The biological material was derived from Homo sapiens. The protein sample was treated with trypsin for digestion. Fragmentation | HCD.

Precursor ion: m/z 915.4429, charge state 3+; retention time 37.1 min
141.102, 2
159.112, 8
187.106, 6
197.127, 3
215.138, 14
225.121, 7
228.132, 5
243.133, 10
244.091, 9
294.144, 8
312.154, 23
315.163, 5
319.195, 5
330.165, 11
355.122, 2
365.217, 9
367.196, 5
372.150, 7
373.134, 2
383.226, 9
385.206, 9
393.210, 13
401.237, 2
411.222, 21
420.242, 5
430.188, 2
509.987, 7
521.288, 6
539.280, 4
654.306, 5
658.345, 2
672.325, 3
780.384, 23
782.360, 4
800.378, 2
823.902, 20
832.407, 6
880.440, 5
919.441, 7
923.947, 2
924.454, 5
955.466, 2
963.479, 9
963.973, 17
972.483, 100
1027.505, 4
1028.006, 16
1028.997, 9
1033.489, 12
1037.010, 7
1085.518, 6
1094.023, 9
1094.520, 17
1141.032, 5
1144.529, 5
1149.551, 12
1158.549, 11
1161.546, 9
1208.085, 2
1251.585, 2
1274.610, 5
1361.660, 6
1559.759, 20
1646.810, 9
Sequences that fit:
- ELSVQDQ[Deamidated]PSLSPTSLQNSSSHTTTAK, 0.98
Modified residues: deamidation on Q7
Molecular formula: C113H186N32O47
Calculated monoisotopic mass: 2743.3148 Da
Error: -2.9 ppm
Intensity explained: 83%
Cleavages seen: 20 of 25
Protein's organism: Homo sapiens
Precursor neutral mass: 2743.307 Da
Order not fixed by the main ion series: E1-L2, P12-T13, T24-K26
Peak annotations: 159.11 internal-SV-28 | 187.11 internal-SV | 215.14 a2 | 225.12 b2-18 | 228.13 internal-VQ | 243.13 b2 | 244.09 internal-QD | 312.15 b3-18 | 315.16 internal-SVQ | 319.20 y3 | 330.17 b3 | 373.13 internal-QDQ[Deamidated] | 385.21 internal-PSLS | 411.22 b4-18 | 420.24 y4 | 430.19 internal-SVQD | 521.29 y5 | 539.28 b5-18 | 654.31 b6-18 | 658.35 y6 | 672.33 b6 | 780.38 y15^2+ | 823.90 y16^2+ | 832.41 y8 | 880.44 y17^2+ | 919.44 y9 | 923.95 y18^2+ | 924.45 y18^2+ 13C | 963.48 y19-18^2+ | 963.97 y19-17^2+ | 972.48 y19^2+ | 1028.01 y20-18^2+ | 1033.49 y10 | 1037.01 y20^2+ | 1085.52 y21-18^2+ | 1094.52 y21^2+ | 1144.53 y11-17 | 1149.55 y22-18^2+ | 1158.55 y22^2+ | 1161.55 y11 | 1208.09 y23^2+ | 1251.59 y24^2+ | 1274.61 y12 | 1361.66 y13 | 1559.76 y15 | 1646.81 y16